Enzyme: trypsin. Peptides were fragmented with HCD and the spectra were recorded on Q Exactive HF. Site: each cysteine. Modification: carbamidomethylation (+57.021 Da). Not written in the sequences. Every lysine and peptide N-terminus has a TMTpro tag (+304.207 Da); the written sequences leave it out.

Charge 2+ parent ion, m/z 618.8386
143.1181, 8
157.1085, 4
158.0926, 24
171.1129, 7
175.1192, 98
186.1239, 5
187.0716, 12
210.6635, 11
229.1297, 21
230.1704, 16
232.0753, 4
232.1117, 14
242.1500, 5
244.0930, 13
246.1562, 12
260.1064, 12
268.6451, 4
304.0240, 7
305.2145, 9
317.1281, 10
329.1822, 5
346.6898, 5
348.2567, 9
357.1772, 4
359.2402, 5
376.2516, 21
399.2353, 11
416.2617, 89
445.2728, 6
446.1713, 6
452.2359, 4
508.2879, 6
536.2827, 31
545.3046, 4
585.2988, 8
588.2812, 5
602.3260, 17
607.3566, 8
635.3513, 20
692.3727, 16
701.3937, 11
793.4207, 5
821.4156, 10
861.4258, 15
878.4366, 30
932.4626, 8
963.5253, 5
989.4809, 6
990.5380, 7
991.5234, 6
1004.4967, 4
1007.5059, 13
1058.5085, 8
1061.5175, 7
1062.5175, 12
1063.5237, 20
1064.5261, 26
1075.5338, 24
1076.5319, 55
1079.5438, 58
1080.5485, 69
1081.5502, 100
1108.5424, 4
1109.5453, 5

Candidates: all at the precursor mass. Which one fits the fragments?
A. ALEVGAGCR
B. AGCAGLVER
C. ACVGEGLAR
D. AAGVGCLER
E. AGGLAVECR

ACVGEGLAR (C). How many b and y ions does each candidate match? 4 for A, 3 for B, 15 for C, 3 for D and 3 for E.

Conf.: firm
Explained peaks: int(GL-CO) 143.1181, y1-H2O 157.1085, y1-NH3 158.0926, int(GL) 171.1129, y1 175.1192, int(GE) 187.0716, y2-NH3 229.1297, int(CV-CO) 232.1117, int(GLA) 242.1500, int(GEG) 244.0930, y2 246.1562, int(CV) 260.1064, tag ion 305.2145, int(CVG) 317.1281, a1 348.2567, int(GEGL) 357.1772, y3 359.2402, b1 376.2516, y4-NH3 399.2353, y4 416.2617, int(CVGE) 446.1713, a2 508.2879, b2 536.2827, y5 545.3046, y6-NH3 585.2988, y6 602.3260, a3 607.3566, b3 635.3513, b4 692.3727, y7 701.3937, a5 793.4207, b5 821.4156, y8 861.4258, b6 878.4366, a7 963.5253, b7 991.5234